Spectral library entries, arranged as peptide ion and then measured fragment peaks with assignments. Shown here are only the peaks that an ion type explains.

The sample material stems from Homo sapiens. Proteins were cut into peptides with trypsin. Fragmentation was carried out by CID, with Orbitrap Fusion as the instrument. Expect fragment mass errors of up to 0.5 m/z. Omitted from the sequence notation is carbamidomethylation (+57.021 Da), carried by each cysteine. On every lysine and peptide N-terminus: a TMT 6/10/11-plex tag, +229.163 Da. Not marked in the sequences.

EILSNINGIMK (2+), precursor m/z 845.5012
331.17 [141] a(1)
359.14 [501] b(1)
376.21 [414] y(1)
444.29 [157] a(2)
472.26 [545] b(2)
507.30 [633] y(2)
585.35 [633] b(3)
620.35 [117] y(3)
672.38 [298] b(4)
677.40 [436] y(4)
768.41 [155] b(5)-H2O
786.43 [492] b(5)
791.44 [714] y(5)
836.36 [150] prec-H2O++
871.48 [78] a(6)
899.50 [519] b(6)
904.47 [312] y(6)
1013.50 [421] b(7)
1018.50 [354] y(7)
1070.57 [233] b(8)
1105.57 [1000] y(8)
1155.61 [119] a(9)
1183.63 [514] b(9)
1184.56 [79] b(9) isotope
1218.64 [754] y(9)
1219.58 [93] y(9) isotope
1314.69 [385] b(10)
1331.74 [583] y(10)
1332.67 [158] y(10) isotope
Reliability: confident

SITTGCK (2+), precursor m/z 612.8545
317.13 [248] b(1)
376.22 [185] y(1)
430.23 [537] b(2)
531.26 [361] b(3)
536.18 [221] y(2)
593.25 [489] y(3)
603.79 [921] prec-H2O++
689.33 [266] b(5)
694.26 [608] y(4)
695.39 [130] y(4) isotope
795.30 [1000] y(5)
908.40 [348] y(6)
Reliability: confident

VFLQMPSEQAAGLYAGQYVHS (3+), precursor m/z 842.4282
505.23 [274] y(4)
506.15 [79] y(4) isotope
633.29 [124] y(5)
681.06 [703] b(10)++
690.29 [662] y(6)
691.29 [188] y(6) isotope
716.51 [227] b(11)++
744.78 [436] b(12)++
761.33 [361] y(7)
762.36 [120] y(7) isotope
801.56 [1000] b(13)++
831.48 [84] b(5)-NH3
848.44 [473] b(5)
849.41 [193] b(5) isotope
883.32 [898] b(14)++
918.71 [872] b(15)++
924.36 [421] y(8)
925.32 [205] y(8) isotope
1011.47 [148] b(17)++
1037.33 [77] y(9)
1092.73 [540] b(18)++
1094.48 [219] y(10)
1095.45 [145] y(10) isotope
1141.98 [213] b(19)++
1165.53 [81] y(11)
1431.77 [83] b(11)
1601.78 [105] b(13)
1602.71 [81] b(13) isotope
Reliability: confident